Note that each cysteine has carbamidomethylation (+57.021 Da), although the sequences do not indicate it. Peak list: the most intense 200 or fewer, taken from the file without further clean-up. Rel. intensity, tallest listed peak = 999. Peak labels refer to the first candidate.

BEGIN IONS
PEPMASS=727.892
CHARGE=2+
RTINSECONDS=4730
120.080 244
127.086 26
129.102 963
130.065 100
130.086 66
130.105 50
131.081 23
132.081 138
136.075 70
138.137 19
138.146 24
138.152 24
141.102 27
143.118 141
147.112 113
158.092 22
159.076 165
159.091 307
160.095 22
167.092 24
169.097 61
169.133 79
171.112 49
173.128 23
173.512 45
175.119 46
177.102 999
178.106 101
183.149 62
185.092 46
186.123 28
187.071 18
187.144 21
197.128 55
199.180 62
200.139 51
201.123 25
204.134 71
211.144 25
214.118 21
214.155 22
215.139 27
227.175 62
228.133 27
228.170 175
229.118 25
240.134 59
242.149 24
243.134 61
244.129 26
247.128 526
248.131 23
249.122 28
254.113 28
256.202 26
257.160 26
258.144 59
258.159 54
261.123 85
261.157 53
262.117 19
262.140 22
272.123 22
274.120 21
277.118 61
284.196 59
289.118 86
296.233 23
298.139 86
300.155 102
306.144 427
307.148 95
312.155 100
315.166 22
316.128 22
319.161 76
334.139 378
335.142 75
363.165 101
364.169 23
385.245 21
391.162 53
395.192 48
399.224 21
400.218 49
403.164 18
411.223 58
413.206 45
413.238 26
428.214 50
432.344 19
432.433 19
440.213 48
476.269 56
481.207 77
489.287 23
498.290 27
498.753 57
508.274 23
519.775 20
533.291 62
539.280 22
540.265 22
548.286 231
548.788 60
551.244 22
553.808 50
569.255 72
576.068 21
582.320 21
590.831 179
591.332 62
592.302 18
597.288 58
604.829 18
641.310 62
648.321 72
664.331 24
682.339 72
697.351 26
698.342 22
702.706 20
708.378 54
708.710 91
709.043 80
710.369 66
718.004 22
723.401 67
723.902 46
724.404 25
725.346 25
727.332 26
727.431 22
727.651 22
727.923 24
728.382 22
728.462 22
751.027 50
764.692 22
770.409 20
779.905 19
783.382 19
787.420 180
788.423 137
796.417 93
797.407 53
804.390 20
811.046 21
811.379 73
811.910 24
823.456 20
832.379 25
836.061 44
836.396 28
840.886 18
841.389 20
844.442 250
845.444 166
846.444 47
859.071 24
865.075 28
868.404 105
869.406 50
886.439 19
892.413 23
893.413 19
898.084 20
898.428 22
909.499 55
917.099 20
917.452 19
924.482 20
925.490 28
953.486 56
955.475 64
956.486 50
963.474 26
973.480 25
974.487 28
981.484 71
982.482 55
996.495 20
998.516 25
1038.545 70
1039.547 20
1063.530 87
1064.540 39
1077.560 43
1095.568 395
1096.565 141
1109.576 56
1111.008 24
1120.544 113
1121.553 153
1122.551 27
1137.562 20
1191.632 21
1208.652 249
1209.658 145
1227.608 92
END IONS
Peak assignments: y2 = 247.128 | b11 = 1095.568 | b12 = 1208.652 | b11^2 = 548.286 | b2 = 228.170 | b12 13C = 1209.658 | b11 13C = 1096.565 | b8 = 796.417 | y12 = 1227.608 | b10 = 1038.545 | b11^2 13C = 548.788 | b9 = 909.499 | b11-H2O = 1077.560 | b2-NH3 = 211.144 | y2-H2O = 229.118 | y2 13C = 248.131 | b11-H2O^2 = 539.280 | y4-H2O = 399.224 | b12-NH3 = 1191.632 | b10^2 = 519.775 | b10 13C = 1039.547 | b12^2 = 604.829
Ranking:
* VKPSSPAELEGLLD (prob. 65%)
* none of these (prob. 35%)

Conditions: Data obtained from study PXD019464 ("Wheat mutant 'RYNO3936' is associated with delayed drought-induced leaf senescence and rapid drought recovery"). Sample source (organism): Triticum aestivum. The sample: material: leaf. Digested with trypsin. Mass spectrometer: Orbitrap Fusion.